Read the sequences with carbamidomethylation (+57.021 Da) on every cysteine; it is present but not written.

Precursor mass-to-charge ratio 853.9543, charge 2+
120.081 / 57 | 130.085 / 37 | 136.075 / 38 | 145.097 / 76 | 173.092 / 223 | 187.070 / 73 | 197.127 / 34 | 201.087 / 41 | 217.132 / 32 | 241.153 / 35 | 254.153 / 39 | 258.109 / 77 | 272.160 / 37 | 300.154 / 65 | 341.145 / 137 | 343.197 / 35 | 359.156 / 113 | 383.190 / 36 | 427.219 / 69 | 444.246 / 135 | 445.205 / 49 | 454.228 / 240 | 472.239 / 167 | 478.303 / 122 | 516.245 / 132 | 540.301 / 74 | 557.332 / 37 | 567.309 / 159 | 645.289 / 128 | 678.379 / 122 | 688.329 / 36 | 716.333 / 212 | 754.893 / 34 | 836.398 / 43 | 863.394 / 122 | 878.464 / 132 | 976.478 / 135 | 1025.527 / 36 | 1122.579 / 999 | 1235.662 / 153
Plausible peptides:
#1 TAEGLLPFAEAEAFLK - 0.99
Mods: none; Elemental formula: C80H123N17O24; Calculated monoisotopic mass: 1705.8927 Da; Bonds covered: 8 of 15; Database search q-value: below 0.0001; Organism: Mus musculus; Order taken from the database: T1-A2, E3-G4, A9-E10, A11-E12, A13-K16
Matched peaks: imm F 120.081; y1-NH3 130.085; a2 145.097; b2 173.092; int(EG) 187.070; int(AE) 201.087; int(AEG) 258.109; int(EGL) 300.154; b4-H2O 341.145; b4 359.156; a5 444.246; int(PFAE) 445.205; b5-H2O 454.228; b5 472.239; y4 478.303; int(PFAEA) 516.245; b6-H2O 567.309; int(PFAEAE) 645.289; y6 678.379; y8 878.464; y9 1025.527; y10 1122.579; y11 1235.662

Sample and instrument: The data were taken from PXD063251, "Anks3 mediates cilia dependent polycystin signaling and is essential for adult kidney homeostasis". The sample was sourced from Mus musculus. The digest was prepared with trypsin. Mass spectrometer: Q Exactive Plus.